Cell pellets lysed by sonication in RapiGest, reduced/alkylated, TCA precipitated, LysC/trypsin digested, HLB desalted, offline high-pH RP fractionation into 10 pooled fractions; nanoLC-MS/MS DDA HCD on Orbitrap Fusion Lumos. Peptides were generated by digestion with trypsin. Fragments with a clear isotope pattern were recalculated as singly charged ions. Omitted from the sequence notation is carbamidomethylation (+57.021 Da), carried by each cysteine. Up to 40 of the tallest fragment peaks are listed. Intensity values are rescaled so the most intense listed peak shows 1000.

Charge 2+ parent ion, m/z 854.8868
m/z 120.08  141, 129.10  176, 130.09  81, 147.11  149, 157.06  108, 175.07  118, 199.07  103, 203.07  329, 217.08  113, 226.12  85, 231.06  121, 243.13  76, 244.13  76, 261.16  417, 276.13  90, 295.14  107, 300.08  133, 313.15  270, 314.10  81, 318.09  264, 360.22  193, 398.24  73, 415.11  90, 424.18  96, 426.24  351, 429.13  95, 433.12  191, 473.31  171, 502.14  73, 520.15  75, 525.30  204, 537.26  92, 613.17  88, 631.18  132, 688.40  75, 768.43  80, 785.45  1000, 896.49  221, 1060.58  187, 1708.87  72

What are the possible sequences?
SDDDSEFQPSQLVNK
Match probability: 99%
Lower-ranked matches: none

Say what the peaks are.
785.45 -> y7; 261.16 -> y2; 426.24 -> internal-PSQL; 203.07 -> b2; 313.15 -> internal-QPS; 318.09 -> b3; 896.49 -> y8-NH3; 525.30 -> internal-PSQLV; 360.22 -> y3; 433.12 -> b4; 1060.58 -> y9; 129.10 -> y1-H2O; 473.31 -> y4; 147.11 -> y1; 120.08 -> Imm-F; 300.08 -> b3-H2O; 631.18 -> b6-H2O; 231.06 -> internal-DD; 175.07 -> a2; 217.08 -> internal-SE; 295.14 -> internal-QPS-H2O; 199.07 -> internal-SE-H2O; 276.13 -> internal-FQ; 415.11 -> b4-H2O; 226.12 -> internal-QP; 130.09 -> y1-NH3; 768.43 -> y7-NH3; 244.13 -> y2-NH3; 520.15 -> b5; 688.40 -> y6; 502.14 -> b5-H2O

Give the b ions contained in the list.
b2, b3, b4 and b5.

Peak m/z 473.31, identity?
The peak at m/z 473.31 comes from y4, that is, the last 4 residues (LVNK), charge 1+.